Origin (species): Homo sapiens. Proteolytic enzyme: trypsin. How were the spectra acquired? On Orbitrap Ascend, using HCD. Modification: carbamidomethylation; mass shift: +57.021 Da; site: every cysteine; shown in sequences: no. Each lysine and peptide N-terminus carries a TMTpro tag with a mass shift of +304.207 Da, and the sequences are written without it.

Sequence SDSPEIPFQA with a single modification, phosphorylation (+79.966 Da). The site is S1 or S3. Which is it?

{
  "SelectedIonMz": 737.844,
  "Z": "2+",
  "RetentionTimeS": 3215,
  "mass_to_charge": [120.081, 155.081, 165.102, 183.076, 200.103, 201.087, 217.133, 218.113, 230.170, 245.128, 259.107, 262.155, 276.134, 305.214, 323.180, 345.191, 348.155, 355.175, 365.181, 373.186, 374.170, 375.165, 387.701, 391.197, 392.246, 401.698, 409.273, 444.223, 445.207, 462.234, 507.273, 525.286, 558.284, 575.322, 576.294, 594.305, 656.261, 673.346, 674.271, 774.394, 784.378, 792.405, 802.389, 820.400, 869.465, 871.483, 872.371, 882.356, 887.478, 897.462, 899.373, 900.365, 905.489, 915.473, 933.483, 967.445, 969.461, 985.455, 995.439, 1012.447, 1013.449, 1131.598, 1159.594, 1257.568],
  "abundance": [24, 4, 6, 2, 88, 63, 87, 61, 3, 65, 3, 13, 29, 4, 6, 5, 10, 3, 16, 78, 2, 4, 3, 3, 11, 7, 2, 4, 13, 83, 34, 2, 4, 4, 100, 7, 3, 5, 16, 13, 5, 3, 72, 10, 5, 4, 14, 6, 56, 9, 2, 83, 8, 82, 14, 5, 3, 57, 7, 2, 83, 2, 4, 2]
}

Site assignment: S3 (SDS(ph)PEIPFQA). b1 at 392.246 and b2 at 507.273: consistent with S3, not with S1.

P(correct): 0.99
Interpreted peaks: 120.081 immonium F; 200.103 y2-H2O; 201.087 y2-NH3; 217.133 internal PF-CO; 218.113 y2; 245.128 internal PF; 276.134 internal FQ; 305.214 intact tag; 348.155 y3-NH3; 365.181 y3; 373.186 internal PFQ; 392.246 b1; 444.223 y4-H2O; 445.207 y4-NH3; 462.234 y4; 507.273 b2; 575.322 y5; 576.294 b3-H3PO4; 656.261 b3-H2O; 673.346 b4-H3PO4; 674.271 b3; 784.378 y7-NH3; 802.389 b5-H3PO4; 872.371 a5; 882.356 b5-H2O; 900.365 b5; 915.473 b6-H3PO4; 985.455 y9-H3PO4; 995.439 b6-H2O; 1013.449 b6; 1159.594 b8-H3PO4; 1257.568 b8